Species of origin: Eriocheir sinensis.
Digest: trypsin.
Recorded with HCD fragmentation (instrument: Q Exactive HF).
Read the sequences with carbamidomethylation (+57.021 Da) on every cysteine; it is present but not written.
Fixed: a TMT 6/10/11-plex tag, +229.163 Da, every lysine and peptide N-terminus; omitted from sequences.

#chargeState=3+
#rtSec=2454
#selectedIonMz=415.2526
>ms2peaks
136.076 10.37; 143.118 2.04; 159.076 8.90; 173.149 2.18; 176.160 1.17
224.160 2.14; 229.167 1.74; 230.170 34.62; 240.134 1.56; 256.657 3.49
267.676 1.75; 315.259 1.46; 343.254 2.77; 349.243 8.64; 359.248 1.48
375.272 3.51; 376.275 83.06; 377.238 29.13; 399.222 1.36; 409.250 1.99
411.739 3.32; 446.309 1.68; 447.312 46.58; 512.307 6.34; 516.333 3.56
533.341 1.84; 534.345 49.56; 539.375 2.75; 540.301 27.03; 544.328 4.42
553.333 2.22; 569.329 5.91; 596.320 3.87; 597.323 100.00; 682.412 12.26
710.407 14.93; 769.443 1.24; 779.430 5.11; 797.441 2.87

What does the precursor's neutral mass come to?
1242.736 Da, the result of (m/z minus 1.00728) times 3.

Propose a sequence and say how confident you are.
FYGLSAK - very high

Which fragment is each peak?
imm Y 136.076; SA internal 159.076; y(2) 2+ 224.160; intact tag 230.170; y(3) 2+ 267.676; a(1) 349.243; y(1)-NH3 359.248; y(1) 376.275; b(1) 377.238; prec-H2O 3+ 409.250; y(2) 447.312; a(2) 512.307; y(3)-H2O 516.333; y(3) 534.345; b(2) 540.301; a(3) 569.329; b(3) 597.323; a(4) 682.412; b(4) 710.407; a(5) 769.443; b(5)-H2O 779.430; b(5) 797.441

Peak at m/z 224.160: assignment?
The signal at m/z 224.160 is annotated y(2) 2+: the last 2 residues (AK), charge 2+.

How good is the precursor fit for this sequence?
m/z (calc) = 415.2532; error = -1.5 ppm.

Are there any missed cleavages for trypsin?
It has none.

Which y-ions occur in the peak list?
y1, y2 and y3.